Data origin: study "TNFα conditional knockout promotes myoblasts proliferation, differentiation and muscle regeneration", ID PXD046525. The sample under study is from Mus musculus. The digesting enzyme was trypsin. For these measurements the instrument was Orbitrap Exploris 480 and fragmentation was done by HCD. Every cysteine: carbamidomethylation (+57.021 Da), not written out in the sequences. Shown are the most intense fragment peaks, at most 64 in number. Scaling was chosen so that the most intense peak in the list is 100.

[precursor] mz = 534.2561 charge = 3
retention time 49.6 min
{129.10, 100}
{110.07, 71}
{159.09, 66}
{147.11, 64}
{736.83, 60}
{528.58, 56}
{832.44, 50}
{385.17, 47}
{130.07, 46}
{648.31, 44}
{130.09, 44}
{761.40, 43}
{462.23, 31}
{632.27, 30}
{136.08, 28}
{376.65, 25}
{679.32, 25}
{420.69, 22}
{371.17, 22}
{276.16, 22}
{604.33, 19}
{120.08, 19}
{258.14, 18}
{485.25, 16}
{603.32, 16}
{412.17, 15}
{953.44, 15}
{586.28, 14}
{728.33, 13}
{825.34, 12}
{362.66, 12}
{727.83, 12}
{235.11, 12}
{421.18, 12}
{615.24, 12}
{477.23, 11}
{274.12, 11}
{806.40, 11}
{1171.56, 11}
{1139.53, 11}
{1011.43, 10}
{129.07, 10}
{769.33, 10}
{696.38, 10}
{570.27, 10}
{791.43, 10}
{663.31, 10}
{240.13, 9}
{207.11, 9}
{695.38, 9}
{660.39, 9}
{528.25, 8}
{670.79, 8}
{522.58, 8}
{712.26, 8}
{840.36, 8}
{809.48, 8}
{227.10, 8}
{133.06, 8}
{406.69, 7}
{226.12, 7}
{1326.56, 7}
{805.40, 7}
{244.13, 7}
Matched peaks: 110.07 immonium H, 129.10 y1-H2O, 130.09 y1-NH3, 147.11 y1, 159.09 immonium W, 226.12 b2-H2O, 227.10 b2-NH3, 244.13 b2, 258.14 y2-H2O, 274.12 internal-WS, 276.16 y2, 376.65 b6-NH3^2, 385.17 b6^2, 412.17 b7-NH3^2, 420.69 b7^2, 462.23 y3, 477.23 b8^2, 485.25 y7^2, 528.25 parent-H2O^3, 528.58 parent-NH3^3, 570.27 b9^2, 586.28 y9^2, 615.24 b5-NH3, 632.27 b5, 648.31 y4, 663.31 b10^2, 679.32 y10^2, 727.83 b11^2, 728.33 y11-NH3^2, 736.83 y11^2, 761.40 y5, 769.33 b6, 832.44 y6, 840.36 b7, 953.44 b8, 1139.53 b9, 1171.56 y9
Putative peptide: KDWSDHALWWEK, secure
Formula: C76H101N19O20 | Calculated monoisotopic mass: 1599.7470 Da | Mass error: -0.3 ppm | Explained intensity: 75% | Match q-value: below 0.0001 | From protein: Fermitin family homolog 2 (Fermt2, Q8CIB5) | Taxon: Mus musculus | Observed mass: 1599.746 Da